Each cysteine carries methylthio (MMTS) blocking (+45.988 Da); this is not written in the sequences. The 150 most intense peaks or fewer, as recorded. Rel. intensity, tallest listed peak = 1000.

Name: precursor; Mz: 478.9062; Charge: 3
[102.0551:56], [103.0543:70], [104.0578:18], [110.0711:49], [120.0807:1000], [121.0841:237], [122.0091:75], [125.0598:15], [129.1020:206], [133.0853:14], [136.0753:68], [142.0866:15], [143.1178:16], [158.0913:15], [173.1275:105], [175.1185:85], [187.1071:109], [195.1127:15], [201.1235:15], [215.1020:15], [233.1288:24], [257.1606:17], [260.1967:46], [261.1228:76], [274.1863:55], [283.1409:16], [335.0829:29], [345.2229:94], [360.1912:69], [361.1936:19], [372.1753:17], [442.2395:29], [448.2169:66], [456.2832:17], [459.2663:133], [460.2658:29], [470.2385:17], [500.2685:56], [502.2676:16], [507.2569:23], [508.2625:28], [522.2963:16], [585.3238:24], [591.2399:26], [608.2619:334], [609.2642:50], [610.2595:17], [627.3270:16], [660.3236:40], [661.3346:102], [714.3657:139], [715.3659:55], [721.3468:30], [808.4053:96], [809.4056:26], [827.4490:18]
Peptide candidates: {"DVKIEEICNAVR": "99%"}
Modifications: only the fixed ones
Monoisotopic mass: 1433.7007 Da
Mass error: -2.7 ppm
Explained intensity: 35%
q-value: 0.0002
Residues whose order the peaks leave open: D1-V2, K3-I4
Matched peaks: 102.0551 Imm-E | 158.0913 y1-NH3 | 175.1185 y1 | 187.1071 a2 | 215.1020 b2 | 257.1606 y2-NH3 | 274.1863 y2 | 335.0829 CNA internal | 345.2229 y3 | 372.1753 IEE internal | 442.2395 y4-NH3 | 456.2832 b4 | 459.2663 y4 | 460.2658 y4 isotope | 500.2685 KIEE internal | 585.3238 b5 | 591.2399 y5-NH3 | 608.2619 y5 | 609.2642 y5 isotope | 714.3657 b6 | 715.3659 b6 isotope | 721.3468 y6 | 827.4490 b7

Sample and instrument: Organism(s): Saccharomyces cerevisiae. The protease used was trypsin. Acquisition was done on Q Exactive.